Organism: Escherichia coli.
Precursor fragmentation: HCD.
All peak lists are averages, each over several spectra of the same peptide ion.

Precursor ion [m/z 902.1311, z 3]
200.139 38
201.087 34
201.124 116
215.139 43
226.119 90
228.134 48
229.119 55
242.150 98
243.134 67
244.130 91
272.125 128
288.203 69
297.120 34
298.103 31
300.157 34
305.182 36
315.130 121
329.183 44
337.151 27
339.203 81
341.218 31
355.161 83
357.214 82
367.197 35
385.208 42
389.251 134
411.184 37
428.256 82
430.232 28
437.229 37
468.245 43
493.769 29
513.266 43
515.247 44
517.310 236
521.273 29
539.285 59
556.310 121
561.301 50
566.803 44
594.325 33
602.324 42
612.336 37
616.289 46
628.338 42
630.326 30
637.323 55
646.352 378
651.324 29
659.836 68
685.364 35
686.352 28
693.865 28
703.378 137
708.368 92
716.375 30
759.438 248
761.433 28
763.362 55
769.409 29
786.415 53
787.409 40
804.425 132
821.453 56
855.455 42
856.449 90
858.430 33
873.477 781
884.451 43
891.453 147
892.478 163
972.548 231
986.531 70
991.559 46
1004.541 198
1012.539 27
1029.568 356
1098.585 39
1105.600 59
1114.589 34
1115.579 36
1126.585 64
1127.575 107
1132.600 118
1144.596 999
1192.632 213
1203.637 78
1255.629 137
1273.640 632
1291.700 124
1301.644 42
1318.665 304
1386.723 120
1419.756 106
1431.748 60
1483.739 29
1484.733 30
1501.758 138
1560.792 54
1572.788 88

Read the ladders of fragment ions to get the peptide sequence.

The precursor ion (m/z 902.1311, charge 3+) has a neutral mass of 2703.371 Da.

y fragments, read from the C-terminus, starting with one water and one proton (19.018):
y2 288.203: +269.185 = a gap that fits L/I + R (order open)
y3 389.251: +101.048 = T
y4 517.310: +128.059 = Q
y5 646.352: +129.042 = E
y6 759.438: +113.086 = L/I
y7 873.477: +114.039 = N
y8 972.548: +99.071 = V
y9 1029.568: +57.020 = G
y10 1144.596: +115.028 = possibly D
y11 1273.640: +129.044 = E
y12 1386.723: +113.083 = L/I
y13 1501.758: +115.035 = D
y14 1572.788: +71.030 = A
Intact peptide (MH+) less the final y ion: 1131.59 = a stretch of undetermined residues

b ladder, starting at 1.007 for a proton, read from the N-terminus:
b2 244.130: +243.123 = a gap that fits D + K, or R + S (order open)
b3 357.214: +113.084 = L/I
b5 556.310: +199.096 = a gap that fits A + Q (order open)
b6 703.378: +147.068 = F
b7 804.425: +101.047 = T
b8 891.453: +87.028 = S
b9 1004.541: +113.088 = L/I
b10 1132.600: +128.059 = Q
b11 1203.637: +71.037 = A
b12 1318.665: +115.028 = D
b13 1431.748: +113.083 = L/I
b14 1560.792: +129.044 = E

That gives [243.123 Da]L[199.096 Da]FTSLQADLE[115.028 Da]GVNLEQT[269.185 Da]; these steps do not settle the rest. Read L as L or I.

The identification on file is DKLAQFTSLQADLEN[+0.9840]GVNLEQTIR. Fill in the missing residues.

243.123: DK, 243.122 by calculation
199.096: AQ, 199.096 by calculation
115.028: N[+0.9840], 115.027 by calculation
269.185: IR, 269.185 by calculation
Total: 2703.372 Da calculated, 2703.371 Da from the precursor.

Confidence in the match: 99%
Labelled peaks: internal-NL-CO at 200.139, internal-SL at 201.124, internal-TI at 215.139, b2-H2O at 226.119, internal-NL at 228.134, internal-DL at 229.119, internal-LQ at 242.150, internal-LE at 243.134, b2 at 244.130, internal-N[+0.9840]GV at 272.125, y2 at 288.203, internal-ADL at 300.157, internal-QAD at 315.130, internal-SLQ at 329.183, b3-H2O at 339.203, b3 at 357.214, y3 at 389.251, internal-TSLQ at 430.232, b9-H2O++ at 493.769, y4 at 517.310, b5-NH3 at 539.285, b5 at 556.310, b10++ at 566.803, b11++ at 602.324, y5-H2O at 628.338, y11++ at 637.323, y5 at 646.352, b12-NH3++ at 651.324, b12++ at 659.836, b6-H2O at 685.364, b6-NH3 at 686.352, y12++ at 693.865, b6 at 703.378, b13++ at 716.375, y6 at 759.438, b7-H2O at 786.415, b7-H2O M+1 at 787.409, b7 at 804.425, y7-NH3 at 856.449, y7 at 873.477, b8 at 891.453, y8 at 972.548, b9-H2O at 986.531, b9 at 1004.541, y9-NH3 at 1012.539, y9 at 1029.568, b10-H2O at 1114.589, b10-NH3 at 1115.579, y10-H2O at 1126.585, y10-NH3 at 1127.575, b10 at 1132.600, y10 at 1144.596, b11 at 1203.637, y11-H2O at 1255.629, y11 at 1273.640, b12-NH3 at 1301.644, b12 at 1318.665, y12 at 1386.723, b13 at 1431.748, y13-H2O at 1483.739, y13-NH3 at 1484.733, y13 at 1501.758, b14 at 1560.792, y14 at 1572.788